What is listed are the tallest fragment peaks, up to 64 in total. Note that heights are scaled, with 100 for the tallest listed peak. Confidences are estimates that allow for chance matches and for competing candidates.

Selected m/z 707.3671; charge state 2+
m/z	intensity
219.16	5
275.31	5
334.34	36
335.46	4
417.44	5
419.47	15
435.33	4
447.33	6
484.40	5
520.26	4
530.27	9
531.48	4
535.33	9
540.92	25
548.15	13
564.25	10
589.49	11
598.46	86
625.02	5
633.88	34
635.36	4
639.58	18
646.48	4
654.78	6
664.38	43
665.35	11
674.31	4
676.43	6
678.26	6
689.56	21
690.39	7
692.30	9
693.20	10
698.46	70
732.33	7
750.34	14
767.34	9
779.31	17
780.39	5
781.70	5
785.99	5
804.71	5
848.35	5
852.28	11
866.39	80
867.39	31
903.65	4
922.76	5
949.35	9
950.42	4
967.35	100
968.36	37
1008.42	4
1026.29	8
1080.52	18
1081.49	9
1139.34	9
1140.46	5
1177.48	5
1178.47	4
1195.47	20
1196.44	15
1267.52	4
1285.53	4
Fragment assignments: 219.16 (b2+) | 275.31 (y2+) | 334.34 (b3+) | 447.33 (b4+) | 484.40 (y8++) | 520.26 (a5+) | 530.27 (b5-H2O+) | 535.33 (y4+) | 540.92 (y9++) | 548.15 (b5+) | 589.49 (y10-H2O++) | 598.46 (y10++) | 633.88 (y11++) | 635.36 (b6+) | 664.38 (y5+) | 665.35 (y5+ isotope) | 698.46 (prec-H2O++) | 732.33 (b7-H2O+) | 750.34 (b7+) | 779.31 (y6+) | 780.39 (y6+ isotope) | 848.35 (y7-H2O+) | 866.39 (y7+) | 867.39 (y7+ isotope) | 949.35 (y8-H2O+) | 967.35 (y8+) | 968.36 (y8+ isotope) | 1008.42 (b9-H2O+) | 1026.29 (b9+) | 1080.52 (y9+) | 1081.49 (y9+ isotope) | 1139.34 (b10+) | 1140.46 (b10+ isotope) | 1177.48 (y10-H2O+) | 1195.47 (y10+) | 1196.44 (y10+ isotope) | 1267.52 (b11+)
Candidate: FADLTSDEFLKK
Certainty: 0.99
Modified residues: none
Mass error: +0.6 ppm
Cleavages seen: 11 of 11
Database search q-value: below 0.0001
From protein: Uncharacterized protein (BEMITA_LOCUS2461, A0A9P0G2N6)
Observed mass: 1412.720 Da

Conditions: The biological source of the sample is Bemisia tabaci. Recorded for this sample: material: whole adult insects; medium: cotton seedlings. enzyme=trypsin. Spectrometer: LTQ Orbitrap Velos. Fragment masses are of low resolution, good to about 0.5 m/z.